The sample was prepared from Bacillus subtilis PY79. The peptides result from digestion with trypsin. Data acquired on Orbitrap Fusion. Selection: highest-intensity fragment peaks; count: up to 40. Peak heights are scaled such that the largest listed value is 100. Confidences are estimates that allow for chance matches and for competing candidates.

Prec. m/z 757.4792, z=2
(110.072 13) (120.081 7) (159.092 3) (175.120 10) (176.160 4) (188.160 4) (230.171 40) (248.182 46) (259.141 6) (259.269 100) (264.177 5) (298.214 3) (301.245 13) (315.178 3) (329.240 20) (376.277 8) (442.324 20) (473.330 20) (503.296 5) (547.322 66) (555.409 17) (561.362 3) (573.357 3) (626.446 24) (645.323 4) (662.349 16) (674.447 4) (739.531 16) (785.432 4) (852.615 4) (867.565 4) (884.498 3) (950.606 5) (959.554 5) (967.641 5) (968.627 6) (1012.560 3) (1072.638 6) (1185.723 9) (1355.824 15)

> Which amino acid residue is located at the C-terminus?
Arginine [R].

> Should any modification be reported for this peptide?
Yes. To be listed: a TMT 6/10/11-plex tag on the N-terminus.

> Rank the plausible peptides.
(+229.16)-VLLALIDTGLTR
Chance of being right: 0.99

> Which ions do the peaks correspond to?
175.12	y1
230.17	intact tag
259.14	y2-NH3
298.21	internal LLA
301.25	a1
329.24	b1
442.32	b2
547.32	y5
555.41	b3
626.45	b4
645.32	y6-NH3
662.35	y6
739.53	b5
852.62	b6
959.55	y9
967.64	b7
1072.64	y10
1185.72	y11

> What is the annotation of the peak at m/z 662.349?
m/z 662.349 is due to y6, that is, the last 6 residues (DTGLTR), charge 1+.

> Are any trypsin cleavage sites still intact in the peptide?
None were missed.

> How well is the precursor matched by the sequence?
Compared with the calculated m/z (757.4794), the error amounts to -0.2 ppm.